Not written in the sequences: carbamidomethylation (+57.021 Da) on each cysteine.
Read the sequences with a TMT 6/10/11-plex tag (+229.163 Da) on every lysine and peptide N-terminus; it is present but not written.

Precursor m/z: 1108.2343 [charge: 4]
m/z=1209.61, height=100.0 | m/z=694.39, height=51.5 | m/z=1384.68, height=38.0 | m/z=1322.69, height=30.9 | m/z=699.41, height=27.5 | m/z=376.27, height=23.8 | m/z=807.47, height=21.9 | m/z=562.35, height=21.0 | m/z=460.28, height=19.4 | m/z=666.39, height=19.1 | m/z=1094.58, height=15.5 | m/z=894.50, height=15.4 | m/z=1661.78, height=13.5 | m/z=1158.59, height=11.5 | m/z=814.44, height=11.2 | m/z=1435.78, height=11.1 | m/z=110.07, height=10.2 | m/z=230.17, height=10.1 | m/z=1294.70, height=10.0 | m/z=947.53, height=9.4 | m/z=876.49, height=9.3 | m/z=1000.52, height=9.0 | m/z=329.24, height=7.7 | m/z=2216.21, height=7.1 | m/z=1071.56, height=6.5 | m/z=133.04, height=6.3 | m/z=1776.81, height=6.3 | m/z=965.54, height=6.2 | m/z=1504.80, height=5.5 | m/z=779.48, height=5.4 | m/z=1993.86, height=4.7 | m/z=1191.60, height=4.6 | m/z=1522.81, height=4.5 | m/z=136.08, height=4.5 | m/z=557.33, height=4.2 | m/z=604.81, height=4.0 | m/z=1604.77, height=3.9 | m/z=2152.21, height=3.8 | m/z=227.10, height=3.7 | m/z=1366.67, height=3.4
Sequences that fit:
1. VMPHISAEDLLSCCETCGM[+15.9949]GCN[+0.9840]GGYPESAWDHWK (confidence 0.98)
Modifications: oxidation on M19 and deamidation on N22 | Elemental formula: C182[13C]8H283N47[15N]2O61S6 | Calculated mass: 4428.9082 Da | Precursor mass error: -0.0 ppm | Bond coverage: 24 of 33 | Protein: Peptidase C1A papain C-terminal domain-containing protein (NEMVEDRAFT_v1g191860, A7SNX0) | Neutral mass: 4428.908 Da
Matched peaks:
m/z=1209.61, height=100.0, id=b(9) | m/z=694.39, height=51.5, id=b(4) | m/z=1384.68, height=38.0, id=y(9) | m/z=1322.69, height=30.9, id=b(10) | m/z=699.41, height=27.5, id=y(3) | m/z=376.27, height=23.8, id=y(1) | m/z=807.47, height=21.9, id=b(5) | m/z=562.35, height=21.0, id=y(2) | m/z=460.28, height=19.4, id=b(2) | m/z=666.39, height=19.1, id=a(4) | m/z=1094.58, height=15.5, id=b(8) | m/z=894.50, height=15.4, id=b(6) | m/z=1661.78, height=13.5, id=y(12) | m/z=1158.59, height=11.5, id=y(7) | m/z=814.44, height=11.2, id=y(4) | m/z=1435.78, height=11.1, id=b(11) | m/z=110.07, height=10.2, id=immonium H | m/z=230.17, height=10.1, id=intact tag | m/z=1294.70, height=10.0, id=a(10) | m/z=947.53, height=9.4, id=b(7)-18 | m/z=876.49, height=9.3, id=b(6)-18 | m/z=1000.52, height=9.0, id=y(5) | m/z=329.24, height=7.7, id=b(1) | m/z=2216.21, height=7.1, id=unknown | m/z=1071.56, height=6.5, id=y(6) | m/z=133.04, height=6.3, id=immonium C(cam) | m/z=1776.81, height=6.3, id=y(13) | m/z=965.54, height=6.2, id=b(7) | m/z=1504.80, height=5.5, id=b(12)-18 | m/z=779.48, height=5.4, id=a(5) | m/z=1993.86, height=4.7, id=y(15) | m/z=1191.60, height=4.6, id=b(9)-18 | m/z=1522.81, height=4.5, id=b(12) | m/z=136.08, height=4.5, id=immonium Y | m/z=557.33, height=4.2, id=b(3) | m/z=604.81, height=4.0, id=unknown | m/z=1604.77, height=3.9, id=y(11) | m/z=2152.21, height=3.8, id=unknown | m/z=227.10, height=3.7, id=int. PE | m/z=1366.67, height=3.4, id=y(9)-18

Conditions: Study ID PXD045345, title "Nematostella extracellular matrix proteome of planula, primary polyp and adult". Sample species: Nematostella vectensis. The sample: material: decellularized mesoglea (extracellular matrix). Digestion enzyme: trypsin. Analysis was carried out on Q Exactive.